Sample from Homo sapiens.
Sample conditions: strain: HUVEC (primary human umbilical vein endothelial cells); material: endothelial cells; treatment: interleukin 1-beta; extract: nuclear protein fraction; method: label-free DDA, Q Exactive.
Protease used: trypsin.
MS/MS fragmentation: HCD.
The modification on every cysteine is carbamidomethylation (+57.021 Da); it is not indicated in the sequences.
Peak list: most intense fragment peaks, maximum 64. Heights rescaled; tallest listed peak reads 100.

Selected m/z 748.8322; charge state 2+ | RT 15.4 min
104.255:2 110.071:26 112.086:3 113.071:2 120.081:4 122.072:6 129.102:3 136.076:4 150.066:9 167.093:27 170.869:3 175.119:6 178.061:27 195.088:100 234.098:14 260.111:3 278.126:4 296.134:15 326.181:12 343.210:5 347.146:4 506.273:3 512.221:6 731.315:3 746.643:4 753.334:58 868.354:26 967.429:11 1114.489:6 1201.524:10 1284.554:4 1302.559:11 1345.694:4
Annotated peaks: 110.071 Imm-H, 112.086 Imm-R-NH3, 120.081 Imm-F, 136.076 Imm-Y, 167.093 a2, 175.119 y1, 195.088 b2, 278.126 b3-H2O, 296.134 b3, 326.181 y3-NH3, 343.210 y3, 506.273 y4, 512.221 b5-H2O, 753.334 y6, 868.354 y7, 967.429 y8, 1114.489 y9, 1201.524 y10, 1284.554 y11-H2O, 1302.559 y11
Shortlist:
1) GHTSFVN[+0.9840]SCYPAR (secure)
PTMs: deamidation on N7 | Calculated mass: 1495.6514 Da | Precursor error: -1.0 ppm | Intensity explained: 80% | Protein match: U5 small nuclear ribonucleoprotein 40 kDa protein (SNRNP40, Q96DI7) | Species: Homo sapiens | Neutral mass: 1495.650 Da | Residues the ladder does not order: G1-H2, S8-C9, P11-A12